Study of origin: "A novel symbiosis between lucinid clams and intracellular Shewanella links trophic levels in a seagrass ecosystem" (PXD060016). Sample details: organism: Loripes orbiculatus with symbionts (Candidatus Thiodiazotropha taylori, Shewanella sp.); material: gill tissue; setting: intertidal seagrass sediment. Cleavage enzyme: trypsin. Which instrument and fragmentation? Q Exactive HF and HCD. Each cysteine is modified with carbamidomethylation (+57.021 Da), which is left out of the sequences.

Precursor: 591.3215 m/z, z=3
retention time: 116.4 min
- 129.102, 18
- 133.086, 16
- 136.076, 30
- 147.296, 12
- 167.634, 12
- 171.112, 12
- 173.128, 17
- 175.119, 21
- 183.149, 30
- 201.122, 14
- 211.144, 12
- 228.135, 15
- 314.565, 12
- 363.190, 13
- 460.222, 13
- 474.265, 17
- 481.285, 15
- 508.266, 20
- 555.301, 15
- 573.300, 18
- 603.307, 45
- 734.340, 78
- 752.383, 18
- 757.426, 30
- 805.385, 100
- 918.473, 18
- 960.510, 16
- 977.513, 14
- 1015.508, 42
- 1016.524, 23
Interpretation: MTVQLIAPIAMEEGLR - almost certain
Calculated mass: 1770.9372 Da
Precursor error: +3.1 ppm
Protein match: Elongation factor Tu (tuf, A0A9E4KC81)
Observed mass: 1770.943 Da
Ion assignments: 175.119: y1; 474.265: y4; 603.307: y5; 734.340: y6; 805.385: y7; 918.473: y8; 1015.508: y9; 508.266: y9++; 460.222: b4; 573.300: b5; 757.426: b7; 555.301: b5-H2O; 171.112: internal-GL; 173.128: internal-TV-CO; 183.149: internal-PI-CO; 201.122: internal-TV; 211.144: internal-PI; 228.135: internal-VQ